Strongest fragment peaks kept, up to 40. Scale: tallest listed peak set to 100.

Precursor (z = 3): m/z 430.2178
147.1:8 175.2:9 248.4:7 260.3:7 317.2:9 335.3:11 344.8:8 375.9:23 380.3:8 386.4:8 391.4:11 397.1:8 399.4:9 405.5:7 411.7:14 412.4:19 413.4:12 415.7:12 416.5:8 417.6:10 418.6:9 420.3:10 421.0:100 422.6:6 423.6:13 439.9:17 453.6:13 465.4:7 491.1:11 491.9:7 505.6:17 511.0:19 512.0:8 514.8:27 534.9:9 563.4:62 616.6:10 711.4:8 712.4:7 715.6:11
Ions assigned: 147.1: y1; 335.3: y6 2+; 465.4: y8 2+; 514.8: y9 2+; 563.4: y10 2+; 491.1: b4; 453.6: b8 2+
Leading candidate: YPVMETANVHK, 0.99
Formula: C57H89N15O17S
Share of listed intensity explained: 24%
Bond coverage: 7 of 10
Precursor neutral mass: 1287.632 Da

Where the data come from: The sample derives from Magallana gigas. Recorded for this sample: material: gill mitochondria. Protease used: trypsin. The method of fragmentation was CID. Low-resolution MS/MS; allow 0.5 m/z on fragment masses.